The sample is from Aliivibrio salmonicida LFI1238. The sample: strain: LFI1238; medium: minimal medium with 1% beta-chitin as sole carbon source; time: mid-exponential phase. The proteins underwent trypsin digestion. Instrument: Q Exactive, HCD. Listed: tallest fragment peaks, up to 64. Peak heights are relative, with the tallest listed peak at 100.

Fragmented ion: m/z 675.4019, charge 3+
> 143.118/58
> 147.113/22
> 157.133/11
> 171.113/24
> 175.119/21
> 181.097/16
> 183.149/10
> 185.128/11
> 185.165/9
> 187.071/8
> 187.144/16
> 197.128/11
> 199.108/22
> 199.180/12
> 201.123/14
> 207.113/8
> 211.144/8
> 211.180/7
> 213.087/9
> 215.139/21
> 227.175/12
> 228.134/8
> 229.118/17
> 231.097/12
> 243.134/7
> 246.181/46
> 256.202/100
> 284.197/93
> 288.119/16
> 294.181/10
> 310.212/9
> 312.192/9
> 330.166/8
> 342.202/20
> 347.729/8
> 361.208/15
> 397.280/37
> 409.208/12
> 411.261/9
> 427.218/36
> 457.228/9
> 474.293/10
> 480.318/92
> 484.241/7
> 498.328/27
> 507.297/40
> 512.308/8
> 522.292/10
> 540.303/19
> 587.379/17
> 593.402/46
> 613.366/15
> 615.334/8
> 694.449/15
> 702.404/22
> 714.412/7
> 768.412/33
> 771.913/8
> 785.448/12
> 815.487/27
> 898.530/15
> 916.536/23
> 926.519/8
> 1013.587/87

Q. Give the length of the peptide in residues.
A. The peptide is 18 residues long.

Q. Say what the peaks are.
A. a1 143.118, y1 147.113, b1 171.113, int PT-H2O 181.097, int IP-CO 183.149, int EG 187.071, int IT-CO 187.144, int IT-H2O 197.128, int PT 199.108, int II-CO 199.180, int LD-CO 201.123, int IP 211.144, int TE-H2O 213.087, int IT 215.139, int II 227.175, int LD 229.118, int TE 231.097, y2 246.181, a2 256.202, b2 284.197, int TEG 288.119, int IPT-H2O 294.181, int IPT 312.192, int TLD 330.166, int LDL 342.202, y3 361.208, b3 397.280, int PTLD 427.218, int DLLD 457.228, y4 474.293, b4-H2O 480.318, b4 498.328, y9++ 507.297, int PTLDL 540.303, y5 587.379, b5-H2O 593.402, b6-H2O 694.449, y6 702.404, y7 815.487, b8 898.530, y8 916.536, y9 1013.587

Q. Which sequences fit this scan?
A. [Carbamidomethyl]-LIITITEGIPTLDLLDVK
Match probability: 90%